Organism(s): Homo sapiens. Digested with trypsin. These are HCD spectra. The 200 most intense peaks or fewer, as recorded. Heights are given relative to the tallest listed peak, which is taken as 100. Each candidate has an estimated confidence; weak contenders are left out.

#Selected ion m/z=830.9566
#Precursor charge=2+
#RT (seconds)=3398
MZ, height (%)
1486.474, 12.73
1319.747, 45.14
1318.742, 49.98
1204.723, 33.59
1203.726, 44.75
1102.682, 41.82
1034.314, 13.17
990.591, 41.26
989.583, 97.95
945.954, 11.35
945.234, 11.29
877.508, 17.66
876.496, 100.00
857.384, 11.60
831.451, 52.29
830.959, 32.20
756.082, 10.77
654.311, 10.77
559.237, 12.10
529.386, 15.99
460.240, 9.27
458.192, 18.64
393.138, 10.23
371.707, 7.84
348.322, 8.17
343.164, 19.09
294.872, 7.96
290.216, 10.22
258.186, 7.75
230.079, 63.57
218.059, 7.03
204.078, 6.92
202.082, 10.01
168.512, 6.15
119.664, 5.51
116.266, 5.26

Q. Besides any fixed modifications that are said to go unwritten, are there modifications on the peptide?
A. No, none to report.

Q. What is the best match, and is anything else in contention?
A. NDLDTLLSMEIKLR
Certainty: 0.99
Other candidates: nothing close

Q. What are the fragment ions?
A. 529.386: y4; 876.496: y7; 989.583: y8; 1102.682: y9; 1203.726: y10; 1318.742: y11; 230.079: b2; 343.164: b3; 458.192: b4; 559.237: b5; 654.311: b6-18; 202.082: a2; 830.959: parent^2; 990.591: y8 iso1; 1204.723: y10 iso1; 1319.747: y11 iso1

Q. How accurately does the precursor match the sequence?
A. Against the calculated m/z of 830.9506, the error is +7.3 ppm.

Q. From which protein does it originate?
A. Engulfment and cell motility protein 1 (ELMO1, Q92556), residues 684 to 697.

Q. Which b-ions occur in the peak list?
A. b2, b3, b4 and b5.